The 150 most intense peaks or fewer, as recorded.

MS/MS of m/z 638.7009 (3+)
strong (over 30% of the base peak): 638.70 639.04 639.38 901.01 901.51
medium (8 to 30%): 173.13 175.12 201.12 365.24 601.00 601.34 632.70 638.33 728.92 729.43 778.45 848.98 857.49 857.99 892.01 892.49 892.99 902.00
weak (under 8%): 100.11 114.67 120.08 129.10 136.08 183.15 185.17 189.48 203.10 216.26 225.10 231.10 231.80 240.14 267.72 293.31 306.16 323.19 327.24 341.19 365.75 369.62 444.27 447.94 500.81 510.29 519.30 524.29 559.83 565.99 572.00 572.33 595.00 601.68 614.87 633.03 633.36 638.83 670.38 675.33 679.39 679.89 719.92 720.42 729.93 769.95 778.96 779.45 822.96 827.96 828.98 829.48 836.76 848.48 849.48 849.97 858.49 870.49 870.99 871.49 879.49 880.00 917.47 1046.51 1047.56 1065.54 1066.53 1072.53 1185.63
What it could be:
* ISGTVVEVERDALTLRR, probability 99%
Modified residues: none; Molecular formula: C81H144N26O27; Theoretical neutral mass: 1913.0694 Da; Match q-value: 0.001; Protein match: S-layer homology domain-containing protein (SAMN02745219_02941, A0A1M6KQ64); Protein positions: 372-388; Order not shown by the fragments: V8-E9, R10-D11, A12-R16
Peak identities: precursor+++ (638.70); precursor+++ M+1 (639.04); y16++ (901.01); y16++ M+1 (901.51); y15++ (857.49); y16-NH3++ (892.49); y15++ M+1 (857.99); y12++ (728.92); y1 (175.12); y16++ M+2 (902.00); y6++ (365.24); y16-H2O++ (892.01); y16-NH3++ M+1 (892.99); y13++ (778.45); y16+++ M+1 (601.34); y15-NH3++ (848.98); b2 (201.12); precursor-H2O+++ (632.70); y16+++ (601.00); a2 (173.13); precursor-H2O+++ M+1 (633.03); y15++ M+2 (858.49); y15-NH3++ M+1 (849.48); b16++ M+1 (870.99); y11++ (679.39); y13++ M+1 (778.96); b16++ (870.49); y15+++ (572.00); b16++ M+2 (871.49); y15-H2O++ (848.48); y6++ M+1 (365.75); y15+++ M+1 (572.33); y11++ M+1 (679.89); b3-H2O (240.14); y10++ (614.87); y12-H2O++ (719.92); y14++ M+1 (829.48); b11 (1185.63); y8++ (500.81); y11-H2O++ (670.38); y14++ (828.98); b4-H2O (341.19); y12-H2O++ M+1 (720.42)

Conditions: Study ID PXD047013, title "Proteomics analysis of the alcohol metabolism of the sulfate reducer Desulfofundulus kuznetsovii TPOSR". The sample was taken from Desulfofundulus sp. TPOSR. Experimental condition: strain: TPOSR (DSM 110707); genome: GCF_011393055.1; material: cells; treatment: methanol (20 mM) as electron donor; time: mid-exponential phase. The peptides result from digestion with trypsin. Instrument = Orbitrap Exploris 480; fragmentation = HCD.